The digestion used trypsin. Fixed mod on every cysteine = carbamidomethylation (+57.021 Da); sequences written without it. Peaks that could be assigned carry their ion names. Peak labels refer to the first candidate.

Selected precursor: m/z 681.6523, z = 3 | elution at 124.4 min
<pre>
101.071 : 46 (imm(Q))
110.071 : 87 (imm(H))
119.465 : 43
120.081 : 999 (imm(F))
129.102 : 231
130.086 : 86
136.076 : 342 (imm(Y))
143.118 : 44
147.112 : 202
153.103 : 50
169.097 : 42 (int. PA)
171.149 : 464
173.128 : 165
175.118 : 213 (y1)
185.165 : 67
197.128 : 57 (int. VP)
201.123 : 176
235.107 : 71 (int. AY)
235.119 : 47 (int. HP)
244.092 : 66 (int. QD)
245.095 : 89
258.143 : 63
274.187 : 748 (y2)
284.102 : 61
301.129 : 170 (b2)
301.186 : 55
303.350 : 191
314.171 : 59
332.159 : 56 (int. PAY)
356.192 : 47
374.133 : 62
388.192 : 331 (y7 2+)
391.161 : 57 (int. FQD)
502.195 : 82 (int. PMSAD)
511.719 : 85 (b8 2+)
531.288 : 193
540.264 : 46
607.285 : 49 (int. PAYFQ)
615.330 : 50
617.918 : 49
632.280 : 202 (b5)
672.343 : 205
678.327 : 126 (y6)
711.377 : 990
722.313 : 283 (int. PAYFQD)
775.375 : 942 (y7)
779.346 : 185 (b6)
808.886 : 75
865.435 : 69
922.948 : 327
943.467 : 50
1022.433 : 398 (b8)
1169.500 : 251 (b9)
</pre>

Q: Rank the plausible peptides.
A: YHPAYFQDFVPMSADVR
Match probability: 99%

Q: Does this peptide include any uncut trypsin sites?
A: None present.

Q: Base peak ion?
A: The signal at m/z 120.081 is annotated imm(F): the immonium ion of phenylalanine.